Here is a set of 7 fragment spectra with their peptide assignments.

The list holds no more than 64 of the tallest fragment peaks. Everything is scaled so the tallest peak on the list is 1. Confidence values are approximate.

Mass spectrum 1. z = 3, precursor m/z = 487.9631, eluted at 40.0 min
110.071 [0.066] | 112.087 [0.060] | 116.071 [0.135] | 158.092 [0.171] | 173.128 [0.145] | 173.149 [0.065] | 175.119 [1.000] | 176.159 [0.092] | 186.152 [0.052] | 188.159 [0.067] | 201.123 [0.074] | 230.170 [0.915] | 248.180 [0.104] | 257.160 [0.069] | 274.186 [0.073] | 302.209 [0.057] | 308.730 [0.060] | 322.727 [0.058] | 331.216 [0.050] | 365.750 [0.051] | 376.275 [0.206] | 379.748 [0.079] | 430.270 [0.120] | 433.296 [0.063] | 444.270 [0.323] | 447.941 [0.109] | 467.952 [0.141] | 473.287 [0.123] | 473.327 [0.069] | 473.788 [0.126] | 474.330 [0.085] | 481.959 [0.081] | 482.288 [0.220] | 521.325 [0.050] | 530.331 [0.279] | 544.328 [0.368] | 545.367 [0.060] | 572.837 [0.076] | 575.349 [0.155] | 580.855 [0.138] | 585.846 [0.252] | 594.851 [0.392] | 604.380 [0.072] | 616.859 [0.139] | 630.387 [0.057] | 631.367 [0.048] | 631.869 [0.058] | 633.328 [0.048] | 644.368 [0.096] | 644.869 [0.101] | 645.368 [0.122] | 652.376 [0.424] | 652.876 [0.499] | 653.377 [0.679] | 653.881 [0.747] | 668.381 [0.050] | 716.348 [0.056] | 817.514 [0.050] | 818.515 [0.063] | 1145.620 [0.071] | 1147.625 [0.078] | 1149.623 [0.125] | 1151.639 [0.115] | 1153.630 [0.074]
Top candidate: (tmt)-GK(tmt)NESLTVR, 0.99
Peaks accounted for:
110.071 [0.066] "none" | 112.087 [0.060] "imm. R-NH3" | 116.071 [0.135] "none" | 158.092 [0.171] "y1-NH3+" | 173.128 [0.145] "none" | 173.149 [0.065] "none" | 175.119 [1.000] "y1+" | 176.159 [0.092] "none" | 186.152 [0.052] "none" | 188.159 [0.067] "none" | 201.123 [0.074] "none" | 230.170 [0.915] "cleaved tag" | 248.180 [0.104] "none" | 257.160 [0.069] "y2-NH3+" | 274.186 [0.073] "y2+" | 302.209 [0.057] "none" | 308.730 [0.060] "none" | 322.727 [0.058] "b2++" | 331.216 [0.050] "none" | 365.750 [0.051] "none" | 376.275 [0.206] "none" | 379.748 [0.079] "b3++" | 430.270 [0.120] "none" | 433.296 [0.063] "none" | 444.270 [0.323] "b4++" | 447.941 [0.109] "none" | 467.952 [0.141] "none" | 473.287 [0.123] "none" | 473.327 [0.069] "none" | 473.788 [0.126] "none" | 474.330 [0.085] "none" | 481.959 [0.081] "p-H2O+++" | 482.288 [0.220] "p-NH3+++" | 521.325 [0.050] "none" | 530.331 [0.279] "none" | 544.328 [0.368] "b6++" | 545.367 [0.060] "none" | 572.837 [0.076] "none" | 575.349 [0.155] "y5+" | 580.855 [0.138] "none" | 585.846 [0.252] "b7-H2O++" | 594.851 [0.392] "b7++" | 604.380 [0.072] "none" | 616.859 [0.139] "none" | 630.387 [0.057] "none" | 631.367 [0.048] "none" | 631.869 [0.058] "none" | 633.328 [0.048] "none" | 644.368 [0.096] "none" | 644.869 [0.101] "none" | 645.368 [0.122] "none" | 652.376 [0.424] "none" | 652.876 [0.499] "none" | 653.377 [0.679] "none" | 653.881 [0.747] "none" | 668.381 [0.050] "none" | 716.348 [0.056] "none" | 817.514 [0.050] "none" | 818.515 [0.063] "none" | 1145.620 [0.071] "none" | 1147.625 [0.078] "none" | 1149.623 [0.125] "none" | 1151.639 [0.115] "none" | 1153.630 [0.074] "none"

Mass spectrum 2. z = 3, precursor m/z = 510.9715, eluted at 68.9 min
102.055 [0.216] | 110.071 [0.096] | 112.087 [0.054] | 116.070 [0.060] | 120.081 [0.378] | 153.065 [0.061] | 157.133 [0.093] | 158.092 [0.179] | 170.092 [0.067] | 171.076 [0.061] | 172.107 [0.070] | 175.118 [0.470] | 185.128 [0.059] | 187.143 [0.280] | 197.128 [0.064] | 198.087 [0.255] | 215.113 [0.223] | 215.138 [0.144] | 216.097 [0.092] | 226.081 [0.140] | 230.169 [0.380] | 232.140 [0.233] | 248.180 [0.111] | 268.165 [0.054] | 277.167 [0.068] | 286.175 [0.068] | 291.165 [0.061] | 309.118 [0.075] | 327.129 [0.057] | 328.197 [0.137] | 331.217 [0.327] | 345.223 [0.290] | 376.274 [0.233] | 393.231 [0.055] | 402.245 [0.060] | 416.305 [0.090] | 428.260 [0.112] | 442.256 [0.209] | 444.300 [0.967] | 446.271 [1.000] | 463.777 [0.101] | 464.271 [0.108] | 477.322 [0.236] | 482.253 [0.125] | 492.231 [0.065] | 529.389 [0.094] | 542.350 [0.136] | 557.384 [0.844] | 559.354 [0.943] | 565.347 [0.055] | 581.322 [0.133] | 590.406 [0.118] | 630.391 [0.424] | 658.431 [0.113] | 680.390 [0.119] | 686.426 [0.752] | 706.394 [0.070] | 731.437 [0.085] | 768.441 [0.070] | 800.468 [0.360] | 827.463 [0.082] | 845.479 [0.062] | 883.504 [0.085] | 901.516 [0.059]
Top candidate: (tmt)-TLLENTAITIGR, 0.99
Peaks accounted for:
102.055 [0.216] "imm. E" | 110.071 [0.096] "none" | 112.087 [0.054] "imm. R-NH3" | 116.070 [0.060] "none" | 120.081 [0.378] "none" | 153.065 [0.061] "none" | 157.133 [0.093] "int AI-CO" | 158.092 [0.179] "y1-NH3+" | 170.092 [0.067] "none" | 171.076 [0.061] "none" | 172.107 [0.070] "none" | 175.118 [0.470] "y1+" | 185.128 [0.059] "int AI" | 187.143 [0.280] "int IT-CO" | 197.128 [0.064] "int IT-H2O" | 198.087 [0.255] "int NT-H2O" | 215.113 [0.223] "y2-NH3+" | 215.138 [0.144] "int IT" | 216.097 [0.092] "int NT" | 226.081 [0.140] "none" | 230.169 [0.380] "cleaved tag" | 232.140 [0.233] "y2+" | 248.180 [0.111] "none" | 268.165 [0.054] "int TAI-H2O" | 277.167 [0.068] "none" | 286.175 [0.068] "int TAI" | 291.165 [0.061] "none" | 309.118 [0.075] "none" | 327.129 [0.057] "none" | 328.197 [0.137] "y3-NH3+" | 331.217 [0.327] "b1+" | 345.223 [0.290] "y3+" | 376.274 [0.233] "none" | 393.231 [0.055] "none" | 402.245 [0.060] "none" | 416.305 [0.090] "a2+" | 428.260 [0.112] "y4-H2O+" | 442.256 [0.209] "none" | 444.300 [0.967] "b2+" | 446.271 [1.000] "y4+" | 463.777 [0.101] "none" | 464.271 [0.108] "none" | 477.322 [0.236] "none" | 482.253 [0.125] "none" | 492.231 [0.065] "none" | 529.389 [0.094] "a3+" | 542.350 [0.136] "none" | 557.384 [0.844] "b3+" | 559.354 [0.943] "y5+" | 565.347 [0.055] "none" | 581.322 [0.133] "none" | 590.406 [0.118] "none" | 630.391 [0.424] "y6+" | 658.431 [0.113] "a4+" | 680.390 [0.119] "none" | 686.426 [0.752] "b4+" | 706.394 [0.070] "none" | 731.437 [0.085] "y7+" | 768.441 [0.070] "none" | 800.468 [0.360] "b5+" | 827.463 [0.082] "y8-H2O+" | 845.479 [0.062] "y8+" | 883.504 [0.085] "b6-H2O+" | 901.516 [0.059] "b6+"

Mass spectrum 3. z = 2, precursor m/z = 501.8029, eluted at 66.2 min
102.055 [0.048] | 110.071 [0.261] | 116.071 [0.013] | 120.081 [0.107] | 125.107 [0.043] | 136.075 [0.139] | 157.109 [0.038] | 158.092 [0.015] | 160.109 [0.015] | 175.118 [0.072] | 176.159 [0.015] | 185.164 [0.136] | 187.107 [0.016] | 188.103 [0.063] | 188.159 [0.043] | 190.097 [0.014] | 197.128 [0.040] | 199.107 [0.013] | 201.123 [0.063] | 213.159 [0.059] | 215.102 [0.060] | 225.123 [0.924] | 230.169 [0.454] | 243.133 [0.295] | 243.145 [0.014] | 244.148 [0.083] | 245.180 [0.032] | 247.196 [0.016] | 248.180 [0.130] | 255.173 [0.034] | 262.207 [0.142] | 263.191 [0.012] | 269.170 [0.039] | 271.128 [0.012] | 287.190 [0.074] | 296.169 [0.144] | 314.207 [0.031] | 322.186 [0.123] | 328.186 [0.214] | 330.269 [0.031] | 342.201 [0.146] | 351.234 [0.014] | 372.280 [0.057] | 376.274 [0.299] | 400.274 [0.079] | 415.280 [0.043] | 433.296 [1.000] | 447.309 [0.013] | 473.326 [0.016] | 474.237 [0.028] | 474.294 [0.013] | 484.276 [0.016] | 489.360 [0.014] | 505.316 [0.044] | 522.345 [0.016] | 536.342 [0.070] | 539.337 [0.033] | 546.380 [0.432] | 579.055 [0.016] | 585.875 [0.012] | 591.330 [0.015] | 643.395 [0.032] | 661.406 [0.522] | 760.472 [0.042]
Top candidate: (ac)-SLVDLGK(tmt), 0.99
Peaks accounted for:
102.055 [0.048] "a1+" | 110.071 [0.261] "none" | 116.071 [0.013] "none" | 120.081 [0.107] "none" | 125.107 [0.043] "none" | 136.075 [0.139] "none" | 157.109 [0.038] "none" | 158.092 [0.015] "none" | 160.109 [0.015] "none" | 175.118 [0.072] "none" | 176.159 [0.015] "none" | 185.164 [0.136] "int LV-CO" | 187.107 [0.016] "int VD-CO" | 188.103 [0.063] "none" | 188.159 [0.043] "none" | 190.097 [0.014] "none" | 197.128 [0.040] "none" | 199.107 [0.013] "none" | 201.123 [0.063] "none" | 213.159 [0.059] "int LV" | 215.102 [0.060] "int VD" | 225.123 [0.924] "b2-H2O+" | 230.169 [0.454] "cleaved tag" | 243.133 [0.295] "b2+" | 243.145 [0.014] "none" | 244.148 [0.083] "none" | 245.180 [0.032] "none" | 247.196 [0.016] "none" | 248.180 [0.130] "none" | 255.173 [0.034] "none" | 262.207 [0.142] "none" | 263.191 [0.012] "none" | 269.170 [0.039] "none" | 271.128 [0.012] "none" | 287.190 [0.074] "none" | 296.169 [0.144] "none" | 314.207 [0.031] "a3+" | 322.186 [0.123] "none" | 328.186 [0.214] "int LVD" | 330.269 [0.031] "none" | 342.201 [0.146] "b3+" | 351.234 [0.014] "none" | 372.280 [0.057] "none" | 376.274 [0.299] "y1+" | 400.274 [0.079] "none" | 415.280 [0.043] "none" | 433.296 [1.000] "y2+" | 447.309 [0.013] "none" | 473.326 [0.016] "none" | 474.237 [0.028] "none" | 474.294 [0.013] "none" | 484.276 [0.016] "none" | 489.360 [0.014] "none" | 505.316 [0.044] "none" | 522.345 [0.016] "none" | 536.342 [0.070] "none" | 539.337 [0.033] "none" | 546.380 [0.432] "y3+" | 579.055 [0.016] "none" | 585.875 [0.012] "none" | 591.330 [0.015] "none" | 643.395 [0.032] "y4-H2O+" | 661.406 [0.522] "y4+" | 760.472 [0.042] "y5+"

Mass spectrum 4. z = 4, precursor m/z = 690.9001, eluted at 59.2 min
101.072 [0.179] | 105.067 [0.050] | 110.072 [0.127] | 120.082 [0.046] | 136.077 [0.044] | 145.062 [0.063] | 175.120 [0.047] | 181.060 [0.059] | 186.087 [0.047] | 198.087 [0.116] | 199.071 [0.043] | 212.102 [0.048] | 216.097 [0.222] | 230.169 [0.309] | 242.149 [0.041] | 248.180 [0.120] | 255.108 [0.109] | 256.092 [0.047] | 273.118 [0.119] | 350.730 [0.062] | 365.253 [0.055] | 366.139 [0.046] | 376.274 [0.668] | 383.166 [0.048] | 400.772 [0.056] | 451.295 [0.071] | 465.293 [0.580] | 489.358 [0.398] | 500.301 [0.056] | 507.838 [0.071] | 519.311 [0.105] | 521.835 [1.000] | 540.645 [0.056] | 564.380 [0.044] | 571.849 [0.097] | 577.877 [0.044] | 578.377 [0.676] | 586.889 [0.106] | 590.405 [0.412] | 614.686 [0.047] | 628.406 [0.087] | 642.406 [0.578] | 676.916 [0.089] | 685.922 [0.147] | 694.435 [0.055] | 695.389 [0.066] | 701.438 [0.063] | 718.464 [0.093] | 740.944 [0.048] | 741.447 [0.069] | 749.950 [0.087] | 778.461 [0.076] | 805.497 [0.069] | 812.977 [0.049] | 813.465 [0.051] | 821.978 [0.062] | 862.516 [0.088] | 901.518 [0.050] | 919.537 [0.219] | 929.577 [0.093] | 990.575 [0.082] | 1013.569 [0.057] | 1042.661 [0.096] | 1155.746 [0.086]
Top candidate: (tmt)-K(tmt)AAAELLQSQGSQAGGSQTLK(tmt), 0.99
Peaks accounted for:
101.072 [0.179] "none" | 105.067 [0.050] "none" | 110.072 [0.127] "none" | 120.082 [0.046] "none" | 136.077 [0.044] "none" | 145.062 [0.063] "int GS" | 175.120 [0.047] "none" | 181.060 [0.059] "none" | 186.087 [0.047] "int QG" | 198.087 [0.116] "int QS-H2O" | 199.071 [0.043] "none" | 212.102 [0.048] "none" | 216.097 [0.222] "int QS" | 230.169 [0.309] "cleaved tag" | 242.149 [0.041] "int LQ" | 248.180 [0.120] "none" | 255.108 [0.109] "int SQG-H2O" | 256.092 [0.047] "none" | 273.118 [0.119] "int SQG" | 350.730 [0.062] "y4-H2O++" | 365.253 [0.055] "b3++" | 366.139 [0.046] "none" | 376.274 [0.668] "y1+" | 383.166 [0.048] "none" | 400.772 [0.056] "b4++" | 451.295 [0.071] "none" | 465.293 [0.580] "b5++" | 489.358 [0.398] "y2+" | 500.301 [0.056] "none" | 507.838 [0.071] "none" | 519.311 [0.105] "none" | 521.835 [1.000] "b6++" | 540.645 [0.056] "none" | 564.380 [0.044] "none" | 571.849 [0.097] "none" | 577.877 [0.044] "none" | 578.377 [0.676] "b7++" | 586.889 [0.106] "none" | 590.405 [0.412] "y3+" | 614.686 [0.047] "none" | 628.406 [0.087] "none" | 642.406 [0.578] "b8++" | 676.916 [0.089] "b9-H2O++" | 685.922 [0.147] "b9++" | 694.435 [0.055] "none" | 695.389 [0.066] "none" | 701.438 [0.063] "y4-NH3+" | 718.464 [0.093] "y4+" | 740.944 [0.048] "b10-H2O++" | 741.447 [0.069] "b10-H2O++ iso1" | 749.950 [0.087] "b10++" | 778.461 [0.076] "b11++" | 805.497 [0.069] "y5+" | 812.977 [0.049] "b12-H2O++" | 813.465 [0.051] "b12-NH3++" | 821.978 [0.062] "b12++" | 862.516 [0.088] "y6+" | 901.518 [0.050] "none" | 919.537 [0.219] "y7+" | 929.577 [0.093] "b5+" | 990.575 [0.082] "y8+" | 1013.569 [0.057] "none" | 1042.661 [0.096] "b6+" | 1155.746 [0.086] "b7+"

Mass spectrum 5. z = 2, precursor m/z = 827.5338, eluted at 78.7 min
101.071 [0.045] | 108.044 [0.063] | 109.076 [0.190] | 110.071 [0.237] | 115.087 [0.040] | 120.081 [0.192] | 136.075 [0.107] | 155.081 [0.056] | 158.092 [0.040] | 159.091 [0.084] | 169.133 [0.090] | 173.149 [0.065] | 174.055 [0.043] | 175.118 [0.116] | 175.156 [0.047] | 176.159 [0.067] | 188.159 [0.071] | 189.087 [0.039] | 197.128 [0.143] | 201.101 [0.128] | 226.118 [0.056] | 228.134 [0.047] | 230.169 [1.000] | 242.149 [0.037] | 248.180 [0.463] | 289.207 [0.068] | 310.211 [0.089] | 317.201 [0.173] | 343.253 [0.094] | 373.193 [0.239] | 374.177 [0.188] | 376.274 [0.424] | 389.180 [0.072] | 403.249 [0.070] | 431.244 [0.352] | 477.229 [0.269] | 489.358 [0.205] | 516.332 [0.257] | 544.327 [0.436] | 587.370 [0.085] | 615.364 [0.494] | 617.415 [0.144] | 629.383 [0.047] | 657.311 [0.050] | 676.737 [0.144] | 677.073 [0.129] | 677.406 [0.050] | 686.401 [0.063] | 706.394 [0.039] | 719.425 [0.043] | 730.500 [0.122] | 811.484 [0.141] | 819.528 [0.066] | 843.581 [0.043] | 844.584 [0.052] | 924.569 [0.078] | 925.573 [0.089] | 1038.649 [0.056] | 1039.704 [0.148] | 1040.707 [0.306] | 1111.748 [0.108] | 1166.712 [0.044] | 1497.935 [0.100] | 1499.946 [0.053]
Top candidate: (tmt)-SNLAPVILQLK(tmt), 0.99
Peaks accounted for:
101.071 [0.045] "imm. Q" | 108.044 [0.063] "none" | 109.076 [0.190] "none" | 110.071 [0.237] "none" | 115.087 [0.040] "none" | 120.081 [0.192] "none" | 136.075 [0.107] "none" | 155.081 [0.056] "none" | 158.092 [0.040] "none" | 159.091 [0.084] "none" | 169.133 [0.090] "none" | 173.149 [0.065] "none" | 174.055 [0.043] "none" | 175.118 [0.116] "none" | 175.156 [0.047] "none" | 176.159 [0.067] "none" | 188.159 [0.071] "none" | 189.087 [0.039] "none" | 197.128 [0.143] "none" | 201.101 [0.128] "none" | 226.118 [0.056] "none" | 228.134 [0.047] "none" | 230.169 [1.000] "cleaved tag" | 242.149 [0.037] "none" | 248.180 [0.463] "none" | 289.207 [0.068] "a1+" | 310.211 [0.089] "int PVI" | 317.201 [0.173] "b1+" | 343.253 [0.094] "none" | 373.193 [0.239] "none" | 374.177 [0.188] "none" | 376.274 [0.424] "y1+" | 389.180 [0.072] "none" | 403.249 [0.070] "a2+" | 431.244 [0.352] "b2+" | 477.229 [0.269] "none" | 489.358 [0.205] "y2+" | 516.332 [0.257] "a3+" | 544.327 [0.436] "b3+" | 587.370 [0.085] "a4+" | 615.364 [0.494] "b4+" | 617.415 [0.144] "y3+" | 629.383 [0.047] "none" | 657.311 [0.050] "none" | 676.737 [0.144] "none" | 677.073 [0.129] "none" | 677.406 [0.050] "none" | 686.401 [0.063] "none" | 706.394 [0.039] "none" | 719.425 [0.043] "none" | 730.500 [0.122] "y4+" | 811.484 [0.141] "b6+" | 819.528 [0.066] "none" | 843.581 [0.043] "y5+" | 844.584 [0.052] "none" | 924.569 [0.078] "b7+" | 925.573 [0.089] "b7+ iso1" | 1038.649 [0.056] "none" | 1039.704 [0.148] "y7+" | 1040.707 [0.306] "none" | 1111.748 [0.108] "none" | 1166.712 [0.044] "none" | 1497.935 [0.100] "none" | 1499.946 [0.053] "none"

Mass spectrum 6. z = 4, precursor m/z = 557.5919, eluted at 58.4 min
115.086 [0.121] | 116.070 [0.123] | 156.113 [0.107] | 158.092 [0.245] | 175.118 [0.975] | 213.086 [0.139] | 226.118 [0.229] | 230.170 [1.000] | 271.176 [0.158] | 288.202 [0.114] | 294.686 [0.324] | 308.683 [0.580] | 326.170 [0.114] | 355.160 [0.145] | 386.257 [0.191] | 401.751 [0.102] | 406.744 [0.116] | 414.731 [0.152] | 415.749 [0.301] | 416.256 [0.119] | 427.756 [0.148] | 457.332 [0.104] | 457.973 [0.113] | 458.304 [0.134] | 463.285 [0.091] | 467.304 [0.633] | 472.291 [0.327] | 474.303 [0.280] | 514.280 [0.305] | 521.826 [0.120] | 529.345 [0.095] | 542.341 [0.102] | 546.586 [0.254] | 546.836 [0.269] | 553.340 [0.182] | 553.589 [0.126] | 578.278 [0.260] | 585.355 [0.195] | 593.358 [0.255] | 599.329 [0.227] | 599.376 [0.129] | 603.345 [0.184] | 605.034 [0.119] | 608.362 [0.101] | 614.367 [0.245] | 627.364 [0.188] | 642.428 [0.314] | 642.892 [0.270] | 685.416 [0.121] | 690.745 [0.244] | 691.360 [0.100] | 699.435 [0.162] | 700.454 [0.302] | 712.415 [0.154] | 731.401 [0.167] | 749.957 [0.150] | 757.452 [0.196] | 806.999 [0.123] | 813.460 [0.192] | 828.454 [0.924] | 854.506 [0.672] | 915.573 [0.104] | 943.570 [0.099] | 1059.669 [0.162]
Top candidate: (tmt)-RTEITIVK(tmt)PQESVLR, 0.99
Peaks accounted for:
115.086 [0.121] "none" | 116.070 [0.123] "none" | 156.113 [0.107] "none" | 158.092 [0.245] "y1-NH3+" | 175.118 [0.975] "y1+" | 213.086 [0.139] "none" | 226.118 [0.229] "int PQ" | 230.170 [1.000] "cleaved tag" | 271.176 [0.158] "y2-NH3+" | 288.202 [0.114] "y2+" | 294.686 [0.324] "none" | 308.683 [0.580] "b3++" | 326.170 [0.114] "none" | 355.160 [0.145] "int PQE" | 386.257 [0.191] "none" | 401.751 [0.102] "none" | 406.744 [0.116] "b5-H2O++" | 414.731 [0.152] "y7++" | 415.749 [0.301] "b5++" | 416.256 [0.119] "none" | 427.756 [0.148] "none" | 457.332 [0.104] "int VK(tmt)" | 457.973 [0.113] "none" | 458.304 [0.134] "none" | 463.285 [0.091] "b6-H2O++" | 467.304 [0.633] "b8+++" | 472.291 [0.327] "b6++" | 474.303 [0.280] "y4+" | 514.280 [0.305] "none" | 521.826 [0.120] "b7++" | 529.345 [0.095] "none" | 542.341 [0.102] "b10+++" | 546.586 [0.254] "none" | 546.836 [0.269] "none" | 553.340 [0.182] "p-NH3++++" | 553.589 [0.126] "p-NH3++++ iso1" | 578.278 [0.260] "none" | 585.355 [0.195] "b11+++" | 593.358 [0.255] "y8++" | 599.329 [0.227] "b3-NH3+" | 599.376 [0.129] "none" | 603.345 [0.184] "y5+" | 605.034 [0.119] "none" | 608.362 [0.101] "none" | 614.367 [0.245] "b12+++" | 627.364 [0.188] "none" | 642.428 [0.314] "none" | 642.892 [0.270] "y9++" | 685.416 [0.121] "none" | 690.745 [0.244] "none" | 691.360 [0.100] "none" | 699.435 [0.162] "y10++" | 700.454 [0.302] "b8++" | 712.415 [0.154] "b4-NH3+" | 731.401 [0.167] "y6+" | 749.957 [0.150] "y11++" | 757.452 [0.196] "none" | 806.999 [0.123] "none" | 813.460 [0.192] "b5-NH3+" | 828.454 [0.924] "y7+" | 854.506 [0.672] "none" | 915.573 [0.104] "a6+" | 943.570 [0.099] "b6+" | 1059.669 [0.162] "none"

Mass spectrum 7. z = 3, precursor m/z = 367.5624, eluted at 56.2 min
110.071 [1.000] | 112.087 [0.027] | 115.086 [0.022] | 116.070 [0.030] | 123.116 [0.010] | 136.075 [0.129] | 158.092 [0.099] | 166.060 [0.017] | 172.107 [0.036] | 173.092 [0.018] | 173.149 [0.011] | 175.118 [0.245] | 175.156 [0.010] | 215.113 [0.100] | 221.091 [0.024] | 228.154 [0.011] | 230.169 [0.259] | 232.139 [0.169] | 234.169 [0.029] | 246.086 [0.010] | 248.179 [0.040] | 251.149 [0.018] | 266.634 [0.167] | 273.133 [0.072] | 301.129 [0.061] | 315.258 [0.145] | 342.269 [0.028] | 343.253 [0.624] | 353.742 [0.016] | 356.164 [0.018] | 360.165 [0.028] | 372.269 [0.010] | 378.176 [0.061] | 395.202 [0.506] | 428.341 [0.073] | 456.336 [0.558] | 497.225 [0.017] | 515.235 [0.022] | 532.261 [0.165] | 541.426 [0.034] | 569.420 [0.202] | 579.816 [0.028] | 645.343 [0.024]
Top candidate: (tmt)-LLLHYGR, 0.99
Peaks accounted for:
110.071 [1.000] "imm. H" | 112.087 [0.027] "imm. R-NH3" | 115.086 [0.022] "none" | 116.070 [0.030] "none" | 123.116 [0.010] "none" | 136.075 [0.129] "imm. Y" | 158.092 [0.099] "y1-NH3+" | 166.060 [0.017] "none" | 172.107 [0.036] "none" | 173.092 [0.018] "none" | 173.149 [0.011] "none" | 175.118 [0.245] "y1+" | 175.156 [0.010] "none" | 215.113 [0.100] "y2-NH3+" | 221.091 [0.024] "int YG" | 228.154 [0.011] "none" | 230.169 [0.259] "cleaved tag" | 232.139 [0.169] "y2+" | 234.169 [0.029] "none" | 246.086 [0.010] "none" | 248.179 [0.040] "none" | 251.149 [0.018] "int LH" | 266.634 [0.167] "y4++" | 273.133 [0.072] "int HY-CO" | 301.129 [0.061] "int HY" | 315.258 [0.145] "a1+" | 342.269 [0.028] "none" | 343.253 [0.624] "b1+" | 353.742 [0.016] "b4++" | 356.164 [0.018] "none" | 360.165 [0.028] "none" | 372.269 [0.010] "none" | 378.176 [0.061] "y3-NH3+" | 395.202 [0.506] "y3+" | 428.341 [0.073] "a2+" | 456.336 [0.558] "b2+" | 497.225 [0.017] "none" | 515.235 [0.022] "y4-NH3+" | 532.261 [0.165] "y4+" | 541.426 [0.034] "a3+" | 569.420 [0.202] "b3+" | 579.816 [0.028] "none" | 645.343 [0.024] "y5+"

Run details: The sample derives from Mus musculus. Enzyme used for proteolysis: trypsin. Spectra were recorded on Q Exactive Plus using HCD fragmentation.